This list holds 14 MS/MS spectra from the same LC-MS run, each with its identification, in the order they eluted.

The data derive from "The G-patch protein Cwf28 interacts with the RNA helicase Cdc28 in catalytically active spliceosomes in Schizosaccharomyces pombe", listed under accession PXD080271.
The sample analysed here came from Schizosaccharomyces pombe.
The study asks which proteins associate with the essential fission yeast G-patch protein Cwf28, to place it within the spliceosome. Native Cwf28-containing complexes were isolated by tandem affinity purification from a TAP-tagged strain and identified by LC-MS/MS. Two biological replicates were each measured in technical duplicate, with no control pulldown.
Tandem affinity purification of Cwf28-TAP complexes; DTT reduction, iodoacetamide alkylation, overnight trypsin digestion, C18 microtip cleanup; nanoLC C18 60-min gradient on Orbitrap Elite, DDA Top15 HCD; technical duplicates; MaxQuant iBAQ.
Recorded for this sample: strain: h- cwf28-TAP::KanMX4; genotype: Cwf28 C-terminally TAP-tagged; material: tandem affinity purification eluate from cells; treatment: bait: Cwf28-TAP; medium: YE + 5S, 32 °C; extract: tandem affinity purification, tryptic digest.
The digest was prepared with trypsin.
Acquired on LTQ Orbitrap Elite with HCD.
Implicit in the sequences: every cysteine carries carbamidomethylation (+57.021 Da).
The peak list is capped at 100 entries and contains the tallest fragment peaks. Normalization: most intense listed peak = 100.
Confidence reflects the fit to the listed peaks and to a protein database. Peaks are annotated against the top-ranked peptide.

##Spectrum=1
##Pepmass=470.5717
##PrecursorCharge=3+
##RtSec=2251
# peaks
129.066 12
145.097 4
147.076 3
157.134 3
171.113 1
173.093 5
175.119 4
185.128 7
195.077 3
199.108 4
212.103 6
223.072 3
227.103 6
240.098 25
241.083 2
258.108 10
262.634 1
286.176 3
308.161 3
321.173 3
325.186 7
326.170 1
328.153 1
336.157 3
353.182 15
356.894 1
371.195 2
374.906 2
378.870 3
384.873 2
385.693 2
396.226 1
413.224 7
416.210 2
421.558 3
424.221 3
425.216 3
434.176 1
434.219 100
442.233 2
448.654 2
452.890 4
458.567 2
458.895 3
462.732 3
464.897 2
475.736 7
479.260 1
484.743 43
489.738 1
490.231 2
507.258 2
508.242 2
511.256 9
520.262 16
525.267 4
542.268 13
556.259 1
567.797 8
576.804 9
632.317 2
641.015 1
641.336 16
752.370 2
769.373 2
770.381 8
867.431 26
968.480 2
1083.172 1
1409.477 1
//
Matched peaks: 175.119: y1 +R; 413.224: y3 +TH; 542.268: y4 +E; 641.336: y5 +V; 321.173: y5^2; 770.381: y6 +E; 385.693: y6^2; 867.431: y7 +P; 434.219: y7^2; 968.480: y8 +T; 484.743: y8^2; 520.262: y9^2 +A; 576.804: y10^2 +L; 384.873: y10^3; 258.108: b2 +EQ; 371.195: b3 +L; 442.233: b4 +A; 769.373: b7 +TPE; 262.634: y4-H2O^2; 752.370: y6-H2O; 425.216: y7-H2O^2; 475.736: y8-H2O^2; 511.256: y9-H2O^2; 567.797: y10-H2O^2; 632.317: y11-NH3^2; 240.098: b2-H2O; 241.083: b2-NH3; 353.182: b3-H2O; 424.221: b4-H2O; 525.267: b5-H2O; 464.897: parent-NH3^3; 145.097: int. AT-CO; 157.134: int. LA-CO; 171.113: int. TP-CO; 173.093: int. AT; 185.128: int. LA; 199.108: int. TP; 227.103: int. PE; 286.176: int. LAT; 308.161: int. PEV-H2O; 326.170: int. PEV; 556.259: int. PEVET
Candidate: EQLATPEVETHR (0.99)

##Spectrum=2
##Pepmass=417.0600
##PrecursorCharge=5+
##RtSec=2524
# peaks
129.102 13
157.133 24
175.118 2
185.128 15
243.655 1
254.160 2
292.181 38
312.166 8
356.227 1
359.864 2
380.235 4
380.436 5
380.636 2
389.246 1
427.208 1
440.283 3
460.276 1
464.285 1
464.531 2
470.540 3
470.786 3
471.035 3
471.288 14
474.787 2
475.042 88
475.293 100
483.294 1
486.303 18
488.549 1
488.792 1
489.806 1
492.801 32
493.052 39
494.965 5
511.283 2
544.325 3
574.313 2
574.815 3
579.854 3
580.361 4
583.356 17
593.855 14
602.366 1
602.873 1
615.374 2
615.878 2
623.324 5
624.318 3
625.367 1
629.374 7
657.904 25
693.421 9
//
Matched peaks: 175.118: y1 +R; 389.246: y3 +TI; 486.303: y4 +P; 243.655: y4^2; 583.356: y5 +P; 292.181: y5^2; 356.227: y6^2 +K; 489.806: y9^2 +PAV; 440.283: y12^3 +AIR; 483.294: y13^3 +E; 380.235: y17^5; 185.128: b2 +IA; 157.133: a2; 380.436: y17^5 iso1; 380.636: y17^5 iso2
Candidate: IAPRPVEAIRPAVKPPTIR (0.99)

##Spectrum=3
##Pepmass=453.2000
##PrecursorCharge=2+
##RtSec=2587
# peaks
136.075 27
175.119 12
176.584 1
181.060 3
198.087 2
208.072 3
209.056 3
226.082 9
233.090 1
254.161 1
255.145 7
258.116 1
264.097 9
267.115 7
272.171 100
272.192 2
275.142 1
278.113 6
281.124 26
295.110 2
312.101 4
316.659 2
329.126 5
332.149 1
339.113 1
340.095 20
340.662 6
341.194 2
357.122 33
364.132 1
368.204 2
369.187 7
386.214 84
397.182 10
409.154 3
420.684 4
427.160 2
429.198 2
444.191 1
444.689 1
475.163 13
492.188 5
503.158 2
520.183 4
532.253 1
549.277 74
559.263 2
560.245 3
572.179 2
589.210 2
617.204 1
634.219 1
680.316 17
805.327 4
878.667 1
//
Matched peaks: 175.119: y1 +R; 272.171: y2 +P; 386.214: y3 +N; 549.277: y4 +Y; 275.142: y4^2; 680.316: y5 +M; 340.662: y5^2; 226.082: b2 +[Gln->pyro-Glu]-QN; 357.122: b3 +M; 520.183: b4 +Y; 254.161: y2-H2O; 255.145: y2-NH3; 368.204: y3-H2O; 369.187: y3-NH3; 532.253: y4-NH3; 332.149: y5-NH3^2; 208.072: b2-H2O; 209.056: b2-NH3; 339.113: b3-H2O; 340.095: b3-NH3; 503.158: b4-NH3; 617.204: b5-NH3; 198.087: a2; 329.126: a3; 492.188: a4; 444.191: parent-H2O^2; 444.689: parent-NH3^2; 267.115: int. MY-CO; 278.113: int. YN; 295.110: int. MY; 409.154: int. NMY; 136.075: Y immonium
Candidate: [Gln->pyro-Glu]-QNMYNPR (0.99)

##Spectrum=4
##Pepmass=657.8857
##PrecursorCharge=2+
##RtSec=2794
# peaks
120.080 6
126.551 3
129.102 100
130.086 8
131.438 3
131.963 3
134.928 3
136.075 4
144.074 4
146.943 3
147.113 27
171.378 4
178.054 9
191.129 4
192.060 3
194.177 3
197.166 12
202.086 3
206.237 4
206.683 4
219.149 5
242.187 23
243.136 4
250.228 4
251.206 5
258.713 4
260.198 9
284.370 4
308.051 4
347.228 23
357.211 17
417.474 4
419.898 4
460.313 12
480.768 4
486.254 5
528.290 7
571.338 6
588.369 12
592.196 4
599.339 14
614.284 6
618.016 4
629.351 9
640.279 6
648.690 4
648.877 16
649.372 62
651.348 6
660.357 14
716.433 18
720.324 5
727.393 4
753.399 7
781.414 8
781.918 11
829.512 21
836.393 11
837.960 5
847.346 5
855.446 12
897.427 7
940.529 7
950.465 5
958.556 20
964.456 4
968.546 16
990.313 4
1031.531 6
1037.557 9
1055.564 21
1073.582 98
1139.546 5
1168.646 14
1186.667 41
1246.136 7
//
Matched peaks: 147.113: y1 +K; 260.198: y2 +L; 347.228: y3 +S; 460.313: y4 +L; 588.369: y5 +Q; 716.433: y6 +Q; 829.512: y7 +I; 958.556: y8 +E; 1073.582: y9 +D; 1186.667: y10 +I; 242.187: b2 +KI; 357.211: b3 +D; 486.254: b4 +E; 599.339: b5 +I; 727.393: b6 +Q; 855.446: b7 +Q; 968.546: b8 +L; 1055.564: b9 +S; 528.290: b9^2; 1168.646: b10 +L; 129.102: y1-H2O; 130.086: y1-NH3; 571.338: y5-NH3; 1037.557: b9-H2O; 648.877: parent-H2O^2; 649.372: parent-NH3^2
Candidate: KIDEIQQLSLK (0.99)

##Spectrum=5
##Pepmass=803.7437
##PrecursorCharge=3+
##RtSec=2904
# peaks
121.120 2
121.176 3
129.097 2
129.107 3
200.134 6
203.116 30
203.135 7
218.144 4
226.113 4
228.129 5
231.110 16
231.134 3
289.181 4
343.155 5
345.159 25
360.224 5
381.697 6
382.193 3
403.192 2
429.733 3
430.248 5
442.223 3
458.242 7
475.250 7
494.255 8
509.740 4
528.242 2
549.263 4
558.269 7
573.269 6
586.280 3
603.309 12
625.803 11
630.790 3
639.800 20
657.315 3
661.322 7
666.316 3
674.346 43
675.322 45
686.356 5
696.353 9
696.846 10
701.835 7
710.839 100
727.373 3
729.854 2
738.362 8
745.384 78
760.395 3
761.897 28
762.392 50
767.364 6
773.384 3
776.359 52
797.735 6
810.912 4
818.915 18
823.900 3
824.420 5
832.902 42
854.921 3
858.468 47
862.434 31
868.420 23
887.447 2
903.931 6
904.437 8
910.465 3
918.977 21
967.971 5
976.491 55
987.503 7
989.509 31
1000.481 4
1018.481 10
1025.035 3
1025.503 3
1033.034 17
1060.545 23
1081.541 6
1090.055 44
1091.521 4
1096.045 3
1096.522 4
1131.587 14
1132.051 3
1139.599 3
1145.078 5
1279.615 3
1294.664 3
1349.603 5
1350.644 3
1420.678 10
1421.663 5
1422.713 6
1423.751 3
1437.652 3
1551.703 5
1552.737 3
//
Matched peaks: 762.392: y6; 381.697: y6^2; 987.503: y8 +PQ; 494.255: y8^2; 761.897: y13^2; 818.915: y14^2 +N; 862.434: y15^2 +S; 918.977: y16^2 +L; 976.491: y17^2 +D; 1033.034: y18^2 +L; 1090.055: y19^2 +N; 1139.599: y20^2 +V; 345.159: b3 +MVN; 458.242: b4 +L; 573.269: b5 +D; 686.356: b6 +L; 773.384: b7 +S; 1422.713: b13; 760.395: b14^2 +P; 824.420: b15^2 +Q; 910.465: y16-NH3^2; 967.971: y17-NH3^2; 1081.541: y19-NH3^2; 430.248: a4; 797.735: parent-H2O^3
Candidate: MVNLDLSNPRPANPQPYAQQR (0.99)

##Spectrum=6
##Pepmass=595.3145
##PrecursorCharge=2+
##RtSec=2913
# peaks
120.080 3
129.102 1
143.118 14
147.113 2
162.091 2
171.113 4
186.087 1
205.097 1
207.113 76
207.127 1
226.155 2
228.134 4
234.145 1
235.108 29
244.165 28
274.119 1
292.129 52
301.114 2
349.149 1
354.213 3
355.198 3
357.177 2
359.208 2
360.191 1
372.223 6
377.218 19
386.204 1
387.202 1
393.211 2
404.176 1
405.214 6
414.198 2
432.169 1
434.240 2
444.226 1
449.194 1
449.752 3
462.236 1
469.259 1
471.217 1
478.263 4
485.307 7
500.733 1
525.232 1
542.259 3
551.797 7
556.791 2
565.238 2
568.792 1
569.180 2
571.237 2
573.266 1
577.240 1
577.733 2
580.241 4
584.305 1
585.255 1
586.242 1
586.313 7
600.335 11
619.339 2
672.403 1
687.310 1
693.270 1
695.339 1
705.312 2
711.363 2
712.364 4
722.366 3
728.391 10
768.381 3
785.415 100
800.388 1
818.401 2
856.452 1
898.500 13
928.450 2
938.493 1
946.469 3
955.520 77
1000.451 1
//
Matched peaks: 147.113: y1 +K; 244.165: y2 +P; 372.223: y3 +Q; 485.307: y4 +I; 600.335: y5 +D; 728.391: y6 +Q; 785.415: y7 +G; 393.211: y7^2; 898.500: y8 +I; 449.752: y8^2; 955.520: y9 +G; 478.263: y9^2; 551.797: y10^2 +F; 235.108: b2 +SF; 292.129: b3 +G; 405.214: b4 +I; 462.236: b5 +G; 818.401: b8 +QDI; 946.469: b9 +Q; 129.102: y1-H2O; 226.155: y2-H2O; 354.213: y3-H2O; 355.198: y3-NH3; 711.363: y6-NH3; 768.381: y7-NH3; 938.493: y9-NH3; 469.259: y9-H2O^2; 274.119: b3-H2O; 387.202: b4-H2O; 444.226: b5-H2O; 573.266: b6-NH3; 687.310: b7-H2O; 800.388: b8-H2O; 928.450: b9-H2O; 207.113: a2; 377.218: a4; 434.240: a5; 586.313: parent-H2O^2; 143.118: int. GI-CO; 171.113: int. GI; 186.087: int. GQ; 205.097: int. FG; 228.134: int. GIG; 301.114: int. GQD; 357.177: int. QDI; 414.198: int. IGQD; 120.080: F immonium
Candidate: SFGIGQDIQPK (0.99)

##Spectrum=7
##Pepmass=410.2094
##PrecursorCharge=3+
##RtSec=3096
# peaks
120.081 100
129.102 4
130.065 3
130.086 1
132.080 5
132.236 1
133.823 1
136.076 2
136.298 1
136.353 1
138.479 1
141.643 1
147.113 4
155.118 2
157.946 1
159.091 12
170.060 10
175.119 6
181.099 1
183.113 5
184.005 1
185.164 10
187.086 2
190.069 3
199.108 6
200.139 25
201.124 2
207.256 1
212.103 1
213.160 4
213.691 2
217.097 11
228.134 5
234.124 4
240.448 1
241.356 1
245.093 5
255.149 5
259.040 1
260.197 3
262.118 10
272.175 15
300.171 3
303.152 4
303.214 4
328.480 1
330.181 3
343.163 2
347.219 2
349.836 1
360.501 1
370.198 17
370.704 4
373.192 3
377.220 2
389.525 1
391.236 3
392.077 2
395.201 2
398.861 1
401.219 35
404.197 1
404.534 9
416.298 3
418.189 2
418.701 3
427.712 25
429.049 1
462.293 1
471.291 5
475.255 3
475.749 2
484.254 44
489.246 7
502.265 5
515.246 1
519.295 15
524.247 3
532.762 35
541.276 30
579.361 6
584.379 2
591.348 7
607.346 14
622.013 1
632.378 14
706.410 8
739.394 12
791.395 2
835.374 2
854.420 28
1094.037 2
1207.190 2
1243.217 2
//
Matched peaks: 175.119: y1 +R; 303.214: y2 +K; 416.298: y3 +L; 579.361: y4 +Y; 739.394: y5 +C; 370.198: y5^2; 854.420: y6 +D; 427.712: y6^2; 484.254: y7^2 +I; 541.276: y8^2 +N; 262.118: b2 +FN; 200.139: y3-NH3^2; 532.762: y8-NH3^2; 245.093: b2-NH3; 234.124: a2; 404.534: parent-NH3^3; 228.134: int. NI; 343.163: int. NID; 120.081: F immonium; 136.076: Y immonium
Candidate: FNIDCYLKR (0.99)

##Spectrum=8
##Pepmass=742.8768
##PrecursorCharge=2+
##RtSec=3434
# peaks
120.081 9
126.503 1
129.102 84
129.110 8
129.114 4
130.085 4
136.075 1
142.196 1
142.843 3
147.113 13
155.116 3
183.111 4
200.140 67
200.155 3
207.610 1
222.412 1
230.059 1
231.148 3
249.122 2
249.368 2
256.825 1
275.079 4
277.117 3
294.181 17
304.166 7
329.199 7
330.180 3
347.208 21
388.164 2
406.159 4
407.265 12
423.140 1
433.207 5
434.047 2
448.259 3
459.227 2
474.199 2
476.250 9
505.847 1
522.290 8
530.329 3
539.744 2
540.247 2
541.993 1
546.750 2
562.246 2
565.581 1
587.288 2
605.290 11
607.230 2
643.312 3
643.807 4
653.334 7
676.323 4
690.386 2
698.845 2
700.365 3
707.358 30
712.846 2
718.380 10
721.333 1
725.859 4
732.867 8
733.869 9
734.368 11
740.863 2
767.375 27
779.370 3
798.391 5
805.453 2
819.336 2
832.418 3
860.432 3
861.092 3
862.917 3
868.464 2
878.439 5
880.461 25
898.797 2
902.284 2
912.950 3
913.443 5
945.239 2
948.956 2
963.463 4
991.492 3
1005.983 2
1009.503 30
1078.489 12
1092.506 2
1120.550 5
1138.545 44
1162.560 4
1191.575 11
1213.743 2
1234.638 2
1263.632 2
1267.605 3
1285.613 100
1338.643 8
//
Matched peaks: 147.113: y1 +K; 294.181: y2 +F; 407.265: y3 +L; 522.290: y4 +D; 653.334: y5 +M; 767.375: y6 +N; 880.461: y7 +I; 1009.503: y8 +E; 1138.545: y9 +E; 1285.613: y10 +F; 643.312: y10^2; 707.358: y11^2 +K; 200.140: b2 +AK; 347.208: b3 +F; 476.250: b4 +E; 605.290: b5 +E; 718.380: b6 +I; 832.418: b7 +N; 963.463: b8 +M; 1078.489: b9 +D; 539.744: b9^2; 1191.575: b10 +L; 1338.643: b11 +F; 129.102: y1-H2O; 130.085: y1-NH3; 991.492: y8-H2O; 1267.605: y10-H2O; 698.845: y11-NH3^2; 183.111: b2-NH3; 329.199: b3-H2O; 330.180: b3-NH3; 459.227: b4-NH3; 587.288: b5-H2O; 700.365: b6-H2O; 690.386: a6; 733.869: parent-H2O^2; 734.368: parent-NH3^2; 249.122: int. FE-CO; 277.117: int. FE; 406.159: int. FEE; 474.199: int. INMD; 120.081: F immonium; 540.247: b9^2 iso1; 643.807: y10^2 iso1
Candidate: AKFEEINMDLFK (0.99)

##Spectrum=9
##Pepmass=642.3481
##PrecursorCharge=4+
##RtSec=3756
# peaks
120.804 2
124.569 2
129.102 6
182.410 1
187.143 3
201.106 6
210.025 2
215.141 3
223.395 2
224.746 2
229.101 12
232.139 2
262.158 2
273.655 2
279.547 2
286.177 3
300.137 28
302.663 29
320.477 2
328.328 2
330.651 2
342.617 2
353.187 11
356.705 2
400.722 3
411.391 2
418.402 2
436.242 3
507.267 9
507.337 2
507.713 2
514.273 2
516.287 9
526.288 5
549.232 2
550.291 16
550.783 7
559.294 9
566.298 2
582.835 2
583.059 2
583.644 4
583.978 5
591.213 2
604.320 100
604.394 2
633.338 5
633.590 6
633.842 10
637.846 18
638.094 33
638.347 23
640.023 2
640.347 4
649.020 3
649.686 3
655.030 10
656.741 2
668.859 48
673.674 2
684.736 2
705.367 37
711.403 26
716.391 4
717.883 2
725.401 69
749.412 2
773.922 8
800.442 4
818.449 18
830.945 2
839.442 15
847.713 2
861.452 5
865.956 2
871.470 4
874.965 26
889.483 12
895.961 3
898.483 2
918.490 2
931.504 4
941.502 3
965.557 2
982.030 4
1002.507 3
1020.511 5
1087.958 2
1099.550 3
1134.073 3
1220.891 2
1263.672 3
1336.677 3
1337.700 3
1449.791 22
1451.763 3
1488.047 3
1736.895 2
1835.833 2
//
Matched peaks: 232.139: y2 +GR; 507.267: y4 +FQ; 604.320: y5 +P; 302.663: y5^2; 705.367: y6 +T; 353.187: y6^2; 818.449: y7 +L; 889.483: y8 +A; 559.294: y10^2 +PM; 526.288: b9^2; 582.835: b10^2 +I; 640.347: b11^2 +D; 668.859: b12^2 +G; 1449.791: b13 +I; 725.401: b13^2; 773.922: b14^2 +P; 516.287: b14^3; 839.442: b15^2 +M; 874.965: b16^2 +A; 583.644: b16^3; 931.504: b17^2 +L; 982.030: b18^2 +T; 655.030: b18^3; 800.442: y7-H2O; 400.722: y7-H2O^2; 871.470: y8-H2O; 436.242: y8-H2O^2; 1002.507: y9-H2O; 550.291: y10-H2O^2; 550.783: y10-NH3^2; 716.391: b13-H2O^2; 865.956: b16-H2O^2; 637.846: parent-H2O^4; 638.094: parent-NH3^4; 187.143: int. LT-CO; 201.106: int. PM-CO; 215.141: int. LT; 229.101: int. PM; 286.177: int. ALT; 300.137: int. PMA; 583.978: b16^3 iso1; 638.347: parent-NH3^4 iso1
Candidate: KLELISHTEIDGIPMALTPFQGR (0.99)

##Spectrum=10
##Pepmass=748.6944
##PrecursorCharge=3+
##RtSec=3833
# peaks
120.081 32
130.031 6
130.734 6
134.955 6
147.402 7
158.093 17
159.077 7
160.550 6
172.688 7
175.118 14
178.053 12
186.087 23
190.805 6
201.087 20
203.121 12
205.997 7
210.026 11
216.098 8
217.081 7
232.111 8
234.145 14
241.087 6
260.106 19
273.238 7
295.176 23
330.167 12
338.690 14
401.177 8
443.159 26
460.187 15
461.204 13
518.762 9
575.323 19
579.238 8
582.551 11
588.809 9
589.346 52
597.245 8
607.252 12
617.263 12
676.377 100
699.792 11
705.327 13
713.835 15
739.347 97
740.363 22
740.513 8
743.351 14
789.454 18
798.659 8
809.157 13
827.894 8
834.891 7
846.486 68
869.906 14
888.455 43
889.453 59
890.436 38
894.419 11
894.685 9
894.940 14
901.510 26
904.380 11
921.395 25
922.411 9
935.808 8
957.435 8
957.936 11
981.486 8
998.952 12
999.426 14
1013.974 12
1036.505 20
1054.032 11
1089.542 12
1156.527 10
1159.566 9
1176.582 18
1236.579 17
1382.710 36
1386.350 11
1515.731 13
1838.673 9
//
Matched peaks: 175.118: y1 +R; 589.346: y5; 295.176: y5^2; 676.377: y6 +S; 338.690: y6^2; 789.454: y7 +I; 846.486: y8 +G; 1176.582: y11 +SNE; 588.809: y11^2; 186.087: b2 +NA; 401.177: b4 +NT; 921.395: b9; 1159.566: y11-NH3; 617.263: b6-H2O; 904.380: b9-NH3; 158.093: a2; 120.081: F immonium
Candidate: NANTSFTNAFSNEGISPGFLR (0.90)

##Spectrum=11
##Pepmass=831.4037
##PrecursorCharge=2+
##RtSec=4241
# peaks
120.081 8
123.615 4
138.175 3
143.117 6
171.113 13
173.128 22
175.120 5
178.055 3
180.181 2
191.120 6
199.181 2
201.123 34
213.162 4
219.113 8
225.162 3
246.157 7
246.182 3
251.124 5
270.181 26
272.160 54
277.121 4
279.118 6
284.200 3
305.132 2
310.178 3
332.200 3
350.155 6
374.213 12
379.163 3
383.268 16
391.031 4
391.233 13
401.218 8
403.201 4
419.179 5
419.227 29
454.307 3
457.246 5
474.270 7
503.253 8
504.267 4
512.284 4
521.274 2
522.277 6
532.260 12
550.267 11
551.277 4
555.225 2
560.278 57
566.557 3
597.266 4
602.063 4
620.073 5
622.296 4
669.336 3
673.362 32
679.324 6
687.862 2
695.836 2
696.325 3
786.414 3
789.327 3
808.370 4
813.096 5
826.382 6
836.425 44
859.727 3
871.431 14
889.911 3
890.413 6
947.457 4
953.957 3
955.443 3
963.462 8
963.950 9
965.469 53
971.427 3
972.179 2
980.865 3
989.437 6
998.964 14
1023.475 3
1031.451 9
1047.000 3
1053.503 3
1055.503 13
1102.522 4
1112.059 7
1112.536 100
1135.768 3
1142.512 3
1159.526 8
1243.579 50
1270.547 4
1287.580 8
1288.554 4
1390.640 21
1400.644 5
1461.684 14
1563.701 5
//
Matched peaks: 175.120: y1 +R; 246.157: y2 +A; 374.213: y3 +Q; 503.253: y4 +E; 560.278: y5 +G; 673.362: y6 +I; 836.425: y7 +Y; 965.469: y8 +E; 1112.536: y9 +F; 1243.579: y10 +M; 622.296: y10^2; 1390.640: y11 +F; 695.836: y11^2; 1461.684: y12 +A; 201.123: b2 +SL; 272.160: b3 +A; 419.227: b4 +F; 550.267: b5 +M; 826.382: b7 +FE; 989.437: b8 +Y; 1102.522: b9 +I; 947.457: y8-H2O; 401.218: b4-H2O; 532.260: b5-H2O; 679.324: b6-H2O; 808.370: b7-H2O; 971.427: b8-H2O; 173.128: a2; 391.233: a4; 522.277: a5; 191.120: int. AF-CO; 219.113: int. AF; 279.118: int. FM; 332.200: int. LAF; 350.155: int. AFM; 555.225: int. FMFE; 120.081: F immonium
Candidate: SLAFMFEYIGEQAR (0.99)
Likely interfering peptide: GLVLIAFSQYLQQCPFDEHVK [z=3] - 171.113: b2; 246.182: y2; 270.181: b3; 383.268: b4; 512.284: y4; 871.431: y7; 1159.526: y9; 1287.580: y10

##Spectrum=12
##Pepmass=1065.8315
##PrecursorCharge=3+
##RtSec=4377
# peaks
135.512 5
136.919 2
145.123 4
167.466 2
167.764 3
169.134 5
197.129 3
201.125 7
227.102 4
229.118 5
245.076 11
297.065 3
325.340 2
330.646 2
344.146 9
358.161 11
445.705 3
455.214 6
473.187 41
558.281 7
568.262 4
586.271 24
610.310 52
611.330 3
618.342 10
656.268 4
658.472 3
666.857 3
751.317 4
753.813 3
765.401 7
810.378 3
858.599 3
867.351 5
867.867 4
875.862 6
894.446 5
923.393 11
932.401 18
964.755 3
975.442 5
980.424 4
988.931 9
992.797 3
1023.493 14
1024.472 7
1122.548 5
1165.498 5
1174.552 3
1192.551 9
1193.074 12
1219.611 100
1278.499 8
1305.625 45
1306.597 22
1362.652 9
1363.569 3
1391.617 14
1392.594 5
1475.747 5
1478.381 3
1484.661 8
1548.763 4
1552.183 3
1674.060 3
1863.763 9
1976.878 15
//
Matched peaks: 618.342: y6; 765.401: y7 +F; 894.446: y8 +E; 1023.493: y9 +E; 1122.548: y10 +V; 1219.611: y11 +P; 610.310: y11^2; 666.857: y12^2 +I; 1548.763: y14 +SE; 1192.551: y21^2; 1305.625: y23^2 +PE; 229.118: b2 +DI; 344.146: b3 +D; 473.187: b4 +E; 586.271: b5 +L; 1484.661: b13; 867.867: b15^2 +YS; 1863.763: b16 +E; 932.401: b16^2; 1976.878: b17 +I; 988.931: b17^2; 568.262: b5-H2O; 923.393: b16-H2O^2; 980.424: b17-NH3^2; 201.125: a2; 169.134: int. PV-CO; 197.129: int. PV; 227.102: int. PE; 245.076: int. DE; 358.161: int. IDE; 455.214: int. DELP; 656.268: int. PEPSNM
Candidate: DIDELPEPSNMKDYSEIPVEEFGAAMLR (0.99)

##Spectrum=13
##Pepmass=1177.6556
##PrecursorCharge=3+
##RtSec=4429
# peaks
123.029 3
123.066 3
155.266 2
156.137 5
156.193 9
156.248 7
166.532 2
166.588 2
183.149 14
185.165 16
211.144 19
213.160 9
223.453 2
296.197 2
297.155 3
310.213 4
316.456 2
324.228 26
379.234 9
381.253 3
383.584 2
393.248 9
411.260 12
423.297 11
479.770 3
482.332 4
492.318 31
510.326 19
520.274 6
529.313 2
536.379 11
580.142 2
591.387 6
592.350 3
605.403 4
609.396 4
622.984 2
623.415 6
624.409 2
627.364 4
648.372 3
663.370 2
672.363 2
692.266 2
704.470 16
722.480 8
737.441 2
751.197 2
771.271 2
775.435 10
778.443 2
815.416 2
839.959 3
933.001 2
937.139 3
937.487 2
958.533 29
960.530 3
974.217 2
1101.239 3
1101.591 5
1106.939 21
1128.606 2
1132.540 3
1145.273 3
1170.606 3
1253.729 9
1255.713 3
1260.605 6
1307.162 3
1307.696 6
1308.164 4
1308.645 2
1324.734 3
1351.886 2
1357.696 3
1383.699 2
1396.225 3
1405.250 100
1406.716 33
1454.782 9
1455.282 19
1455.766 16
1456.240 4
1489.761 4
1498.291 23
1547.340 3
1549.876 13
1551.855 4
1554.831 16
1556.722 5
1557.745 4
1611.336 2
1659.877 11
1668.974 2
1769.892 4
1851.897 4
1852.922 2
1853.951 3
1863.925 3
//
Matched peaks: 520.274: y4; 648.372: y5 +K; 958.533: y8 +PNV; 479.770: y8^2; 529.313: y9^2 +V; 627.364: y11^2 +PV; 1549.876: y14 +PQA; 775.435: y14^2; 1307.162: y24^2; 1405.250: y26^2 +PV; 1454.782: y27^2 +V; 1498.291: y28^2 +S; 1554.831: y29^2 +L; 1659.877: y31^2 +PI; 1106.939: y31^3; 213.160: b2 +VI; 310.213: b3 +P; 423.297: b4 +I; 536.379: b5 +L; 623.415: b6 +S; 722.480: b7 +V; 1253.729: b12; 1396.225: y26-H2O^2; 1489.761: y28-NH3^2; 605.403: b6-H2O; 704.470: b7-H2O; 185.165: a2; 183.149: int. IP-CO; 211.144: int. IP; 296.197: int. VPV; 297.155: int. PQA; 324.228: int. IPI; 393.248: int. PVVP; 411.260: int. PILS; 510.326: int. PILSV; 1455.282: y27^2 iso1
Candidate: VIPILSVPVSTFETALGEQPQAPVVPNVKPFEK (0.90)

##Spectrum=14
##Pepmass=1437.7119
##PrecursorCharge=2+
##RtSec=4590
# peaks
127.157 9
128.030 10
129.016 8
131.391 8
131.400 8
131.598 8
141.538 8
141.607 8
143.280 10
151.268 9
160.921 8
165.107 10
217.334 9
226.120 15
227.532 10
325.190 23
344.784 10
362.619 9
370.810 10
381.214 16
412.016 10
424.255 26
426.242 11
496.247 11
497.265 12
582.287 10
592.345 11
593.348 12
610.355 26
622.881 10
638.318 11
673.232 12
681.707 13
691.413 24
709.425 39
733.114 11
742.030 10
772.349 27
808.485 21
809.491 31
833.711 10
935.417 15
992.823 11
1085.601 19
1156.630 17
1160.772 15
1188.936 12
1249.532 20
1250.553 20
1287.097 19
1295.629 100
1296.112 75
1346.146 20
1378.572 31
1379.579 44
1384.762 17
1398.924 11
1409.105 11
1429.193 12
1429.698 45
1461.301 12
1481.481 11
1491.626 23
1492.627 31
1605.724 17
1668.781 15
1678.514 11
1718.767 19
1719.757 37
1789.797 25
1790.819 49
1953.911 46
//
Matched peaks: 381.214: y3 +SFK; 496.247: y4 +D; 772.349: y6 +FE; 935.417: y7 +Y; 1249.532: y10 +ENA; 1378.572: y11 +E; 1718.767: y14 +NLL; 1789.797: y15 +A; 610.355: b6; 709.425: b7 +V; 808.485: b8 +V; 1085.601: b10 +NY; 1156.630: b11 +A; 592.345: b6-H2O; 691.413: b7-H2O; 1429.193: parent-NH3^2; 424.255: int. PQVV; 1379.579: y11 iso1; 1719.757: y14 iso1
Candidate: IATPQVVVNYANLLEENAYFEDSFK (0.90)